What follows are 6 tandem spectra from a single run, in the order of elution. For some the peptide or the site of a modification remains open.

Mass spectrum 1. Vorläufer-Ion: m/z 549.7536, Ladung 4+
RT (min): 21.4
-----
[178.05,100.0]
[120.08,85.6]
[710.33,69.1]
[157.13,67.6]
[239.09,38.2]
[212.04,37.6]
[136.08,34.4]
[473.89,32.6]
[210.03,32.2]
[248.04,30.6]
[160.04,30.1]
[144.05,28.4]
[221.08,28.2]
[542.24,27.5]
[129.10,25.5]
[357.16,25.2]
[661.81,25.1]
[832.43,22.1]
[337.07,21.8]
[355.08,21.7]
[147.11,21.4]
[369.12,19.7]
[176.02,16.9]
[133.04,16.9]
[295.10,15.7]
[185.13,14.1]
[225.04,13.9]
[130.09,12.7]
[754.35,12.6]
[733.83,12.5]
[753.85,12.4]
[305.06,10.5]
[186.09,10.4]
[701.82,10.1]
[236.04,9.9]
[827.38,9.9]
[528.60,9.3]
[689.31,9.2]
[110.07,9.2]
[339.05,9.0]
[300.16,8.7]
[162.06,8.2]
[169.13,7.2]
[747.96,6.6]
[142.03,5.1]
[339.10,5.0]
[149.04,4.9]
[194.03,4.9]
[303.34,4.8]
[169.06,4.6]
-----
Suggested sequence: C[Carbamidomethyl]PVGQFSPGSGSRAC[Carbamidomethyl]SRC[Carbamidomethyl]PK via the M+1 peak 0.90
Mods: carbamidomethylation on C1, carbamidomethylation on C15 and carbamidomethylation on C18 | Formula: C88H143N31O29S3 | Backbone bonds with an ion: 6 of 19 | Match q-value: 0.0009
Fragment matches:
120.08  imm(F)
129.10  y1-18
130.09  y1-17
133.04  a1
147.11  y1
357.16  b3
473.89  y13(3+)
542.24  b5
661.81  y12(2+)
689.31  b6
701.82  y13-17(2+)
710.33  y13(2+)
753.85  y14(2+)
754.35  y14(2+) 13C
827.38  y15(2+)

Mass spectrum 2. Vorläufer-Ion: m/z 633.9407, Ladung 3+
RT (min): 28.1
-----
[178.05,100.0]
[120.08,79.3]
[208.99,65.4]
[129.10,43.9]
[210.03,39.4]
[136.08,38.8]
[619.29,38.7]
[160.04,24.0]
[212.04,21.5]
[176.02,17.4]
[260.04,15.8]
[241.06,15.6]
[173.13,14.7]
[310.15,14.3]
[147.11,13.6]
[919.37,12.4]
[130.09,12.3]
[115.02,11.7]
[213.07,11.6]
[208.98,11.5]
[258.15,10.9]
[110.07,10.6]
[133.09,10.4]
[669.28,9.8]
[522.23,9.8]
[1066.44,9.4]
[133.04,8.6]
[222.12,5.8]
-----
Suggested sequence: C[Pyro-carbamidomethyl]PANSRYSFNTPSC[Carbamidomethyl]QK 0.40
Fragment matches:
120.08  imm(F)
129.10  y1-18
130.09  y1-17
133.04  imm(C(cam))
136.08  imm(Y)
147.11  y1
213.07  a2
241.06  b2
258.15  y2-17
310.15  y5(2+)
522.23  y4
619.29  y5
669.28  b6
919.37  b8
1066.44  b9

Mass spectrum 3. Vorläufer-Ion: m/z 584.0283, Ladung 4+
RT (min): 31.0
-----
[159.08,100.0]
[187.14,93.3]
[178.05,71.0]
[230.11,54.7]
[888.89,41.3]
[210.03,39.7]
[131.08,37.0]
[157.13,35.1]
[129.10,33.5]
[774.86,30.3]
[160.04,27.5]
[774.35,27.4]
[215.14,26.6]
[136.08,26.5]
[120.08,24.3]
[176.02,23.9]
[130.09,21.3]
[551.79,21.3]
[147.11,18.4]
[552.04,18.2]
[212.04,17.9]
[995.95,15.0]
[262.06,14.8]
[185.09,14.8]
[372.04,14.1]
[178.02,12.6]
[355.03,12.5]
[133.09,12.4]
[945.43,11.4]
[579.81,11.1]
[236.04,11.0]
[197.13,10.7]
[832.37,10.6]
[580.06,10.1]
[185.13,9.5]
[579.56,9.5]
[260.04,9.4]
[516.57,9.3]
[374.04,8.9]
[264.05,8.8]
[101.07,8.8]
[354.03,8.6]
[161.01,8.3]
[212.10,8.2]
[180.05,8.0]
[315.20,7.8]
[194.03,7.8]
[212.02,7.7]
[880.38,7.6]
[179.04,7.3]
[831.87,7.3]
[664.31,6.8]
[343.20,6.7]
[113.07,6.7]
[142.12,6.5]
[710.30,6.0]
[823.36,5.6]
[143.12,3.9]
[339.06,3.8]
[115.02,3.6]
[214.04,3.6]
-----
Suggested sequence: TGAITLNN[Deamidated]C[Carbamidomethyl]RQAC[Carbamidomethyl]WRYGYK 0.75 or TGAITLNNC[Carbamidomethyl]RQ[Deamidated]AC[Carbamidomethyl]WRYGYK 0.05 or TGAITLN[Deamidated]NC[Carbamidomethyl]RQAC[Carbamidomethyl]WRYGYK 0.05
Fragment matches (best match):
101.07  imm(Q)
129.10  y1-18
130.09  y1-17
131.08  a2
136.08  imm(Y)
147.11  y1
159.08  b2
212.10  b3-18
230.11  b3
315.20  a4
343.20  b4
516.57  y11(3+)
664.31  y15(3+)
774.35  y11(2+)
774.86  y11(2+) 13C
823.36  y12-17(2+)
831.87  y12(2+)
832.37  y12(2+) 13C
880.38  y13-17(2+)
888.89  y13(2+)
945.43  y14(2+)
995.95  y15(2+)

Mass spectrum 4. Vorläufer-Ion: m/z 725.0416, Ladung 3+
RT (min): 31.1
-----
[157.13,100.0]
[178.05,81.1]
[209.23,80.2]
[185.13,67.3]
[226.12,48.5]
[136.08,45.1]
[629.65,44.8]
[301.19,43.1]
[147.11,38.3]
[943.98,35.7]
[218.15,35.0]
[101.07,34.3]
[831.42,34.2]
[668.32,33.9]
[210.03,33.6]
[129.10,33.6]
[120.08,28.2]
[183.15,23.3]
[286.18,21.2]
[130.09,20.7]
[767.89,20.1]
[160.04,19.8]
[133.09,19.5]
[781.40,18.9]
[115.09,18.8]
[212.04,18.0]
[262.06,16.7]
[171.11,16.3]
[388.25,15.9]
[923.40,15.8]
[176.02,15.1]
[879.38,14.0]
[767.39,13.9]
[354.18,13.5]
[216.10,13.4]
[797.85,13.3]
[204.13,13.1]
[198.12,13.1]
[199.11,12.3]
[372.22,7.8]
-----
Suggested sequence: ALTPQQASVQSERC[Carbamidomethyl]VEGLAK via the M+1 peak 0.90
Mods: carbamidomethylation on C14 | Formula: C90H154N28O32S | Backbone bonds with an ion: 7 of 19 | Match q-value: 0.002
Fragment matches:
101.07  imm(Q)
129.10  y1-18
130.09  y1-17
147.11  y1
157.13  a2
185.13  b2
218.15  y2
286.18  b3
354.18  int PQQ
388.25  y4
629.65  y17(3+)
767.39  y14(2+)
767.89  y14(2+) 13C
831.42  y15(2+)
943.98  y17(2+)

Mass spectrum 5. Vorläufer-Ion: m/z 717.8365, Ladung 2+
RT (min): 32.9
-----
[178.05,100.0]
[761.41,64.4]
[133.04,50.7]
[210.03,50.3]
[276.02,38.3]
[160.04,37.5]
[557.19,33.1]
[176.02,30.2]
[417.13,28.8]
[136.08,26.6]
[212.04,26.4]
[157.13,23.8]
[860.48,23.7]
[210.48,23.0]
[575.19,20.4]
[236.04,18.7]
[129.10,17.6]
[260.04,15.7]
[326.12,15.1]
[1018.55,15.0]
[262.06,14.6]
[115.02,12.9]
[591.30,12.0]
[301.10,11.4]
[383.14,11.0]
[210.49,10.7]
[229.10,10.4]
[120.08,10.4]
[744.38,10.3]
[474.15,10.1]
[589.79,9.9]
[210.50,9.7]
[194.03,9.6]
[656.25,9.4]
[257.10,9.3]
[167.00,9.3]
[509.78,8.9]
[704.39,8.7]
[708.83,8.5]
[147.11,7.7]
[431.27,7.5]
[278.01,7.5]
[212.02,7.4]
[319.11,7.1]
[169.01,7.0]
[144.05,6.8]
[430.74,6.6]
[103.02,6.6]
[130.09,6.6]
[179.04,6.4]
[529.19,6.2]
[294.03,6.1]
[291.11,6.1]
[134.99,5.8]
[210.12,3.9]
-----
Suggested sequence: C[Pyro-carbamidomethyl]LC[Carbamidomethyl]GTVGLC[Carbamidomethyl]RQK 0.75
Fragment matches:
129.10  y1-18
130.09  y1-17
133.04  imm(C(cam))
147.11  y1
229.10  a2
257.10  b2
301.10  int C[Carbamidomethyl]GT-18
319.11  int C[Carbamidomethyl]GT
417.13  b3
430.74  y7(2+)
431.27  y3
474.15  b4
509.78  y9(2+)
557.19  b5-18
575.19  b5
589.79  y10(2+)
591.30  y4
656.25  b6-18
704.39  y5
708.83  precursor-18(2+)
744.38  y6-17
761.41  y6
860.48  y7
1018.55  y9

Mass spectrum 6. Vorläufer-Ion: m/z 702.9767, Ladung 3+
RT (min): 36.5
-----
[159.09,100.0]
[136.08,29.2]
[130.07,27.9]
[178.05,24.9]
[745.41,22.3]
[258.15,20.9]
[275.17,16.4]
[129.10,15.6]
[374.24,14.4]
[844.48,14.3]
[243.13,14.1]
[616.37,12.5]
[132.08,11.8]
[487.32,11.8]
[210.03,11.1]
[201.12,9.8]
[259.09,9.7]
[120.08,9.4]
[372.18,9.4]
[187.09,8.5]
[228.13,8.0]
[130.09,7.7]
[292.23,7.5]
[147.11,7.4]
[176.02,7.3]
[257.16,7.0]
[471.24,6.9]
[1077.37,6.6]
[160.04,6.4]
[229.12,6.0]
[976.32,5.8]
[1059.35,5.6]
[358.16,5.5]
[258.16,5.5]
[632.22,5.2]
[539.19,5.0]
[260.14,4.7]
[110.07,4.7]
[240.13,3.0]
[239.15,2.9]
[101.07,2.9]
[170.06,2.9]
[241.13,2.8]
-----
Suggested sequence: GGYC[Carbamidomethyl]H[Carbamidomethyl]NDDTWVEEIVQK 0.40 or [Carbamidomethyl]-GGYC[Carbamidomethyl]HNDDTWVEEIVQK 0.25
Fragment matches (best match):
101.07  imm(Q)
110.07  imm(H)
129.10  y1-18
130.09  y1-17
136.08  imm(Y)
147.11  y1
159.09  imm(W)
201.12  int VE-28
228.13  int VQ
229.12  int VE
243.13  int EI
257.16  y2-18
258.15  y2-17
259.09  int EE
275.17  y2
358.16  int VEE
372.18  int EEI
374.24  y3
471.24  int VEEI
487.32  y4
539.19  b9(2+)
616.37  y5
632.22  b5
745.41  y6
844.48  y7
976.32  b8
1059.35  b9-18
1077.37  b9

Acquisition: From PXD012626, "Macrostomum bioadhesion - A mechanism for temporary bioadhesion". The sample derives from Macrostomum lignano. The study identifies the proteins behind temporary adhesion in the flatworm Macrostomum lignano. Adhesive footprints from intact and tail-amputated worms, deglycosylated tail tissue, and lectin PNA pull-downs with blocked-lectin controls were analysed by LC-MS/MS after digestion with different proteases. Recorded for this sample: strain: DV1; material: adhesive footprints. Digest: trypsin. Spectra from Q Exactive, fragmentation method HCD.